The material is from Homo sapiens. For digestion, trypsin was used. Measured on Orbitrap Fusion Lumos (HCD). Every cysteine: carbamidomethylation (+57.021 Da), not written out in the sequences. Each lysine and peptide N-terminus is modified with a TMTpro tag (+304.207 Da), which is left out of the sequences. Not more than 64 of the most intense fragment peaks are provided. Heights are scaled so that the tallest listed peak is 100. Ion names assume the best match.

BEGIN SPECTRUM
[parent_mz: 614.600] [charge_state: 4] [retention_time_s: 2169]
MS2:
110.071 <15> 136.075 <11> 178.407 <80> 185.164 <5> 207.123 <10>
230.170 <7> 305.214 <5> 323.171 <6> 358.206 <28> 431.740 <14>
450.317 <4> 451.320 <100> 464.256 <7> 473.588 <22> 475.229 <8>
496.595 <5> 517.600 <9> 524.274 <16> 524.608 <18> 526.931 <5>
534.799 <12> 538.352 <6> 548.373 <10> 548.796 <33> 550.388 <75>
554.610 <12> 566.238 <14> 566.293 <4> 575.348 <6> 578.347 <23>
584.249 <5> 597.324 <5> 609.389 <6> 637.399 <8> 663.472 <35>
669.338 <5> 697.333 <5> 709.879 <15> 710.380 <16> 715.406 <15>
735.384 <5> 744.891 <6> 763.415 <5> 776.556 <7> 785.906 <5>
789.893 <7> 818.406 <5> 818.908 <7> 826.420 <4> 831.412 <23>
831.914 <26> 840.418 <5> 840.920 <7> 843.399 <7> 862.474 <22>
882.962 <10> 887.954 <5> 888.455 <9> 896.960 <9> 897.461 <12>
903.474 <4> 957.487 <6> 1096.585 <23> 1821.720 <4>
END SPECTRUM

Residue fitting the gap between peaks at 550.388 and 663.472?
The distance between the peaks is 113.084, which fits the residue mass of leucine or isoleucine (L/I), 113.084.

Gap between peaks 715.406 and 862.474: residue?
For a gap of 147.068, the match is phenylalanine (F), with residue mass 147.068.

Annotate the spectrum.
451.320 y1 | 550.388 y2 | 663.472 y3 | 548.796 b7²⁺ | 358.206 b4²⁺ | 831.914 b12-H2O²⁺ 13C | 578.347 b3 | 831.412 b12-H2O²⁺ | 1096.585 b7 | 473.588 b10³⁺ | 862.474 b5 | 710.380 b10²⁺ 13C | 709.879 b10²⁺ | 715.406 b4 | 110.071 Imm-H | 431.740 b5²⁺ | 897.461 b13²⁺ 13C | 888.455 b13-NH3²⁺ | 896.960 b13²⁺ | 789.893 b11²⁺ | 776.556 y4 | 840.920 b12²⁺ 13C | 323.171 internal PPQ | 697.333 internal PPQCTL | 887.954 b13-H2O²⁺ | 526.931 b11³⁺ | 584.249 internal PPQCT | 840.418 b12²⁺ | 597.324 b8²⁺ | 305.214 cleaved tag

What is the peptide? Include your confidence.
TTAHFPHPPQCTLLVK
Chance of being right: 99%
Other contenders: n/a

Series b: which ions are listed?
b3, b4, b5, b7, b8, b10, b11, b12 and b13.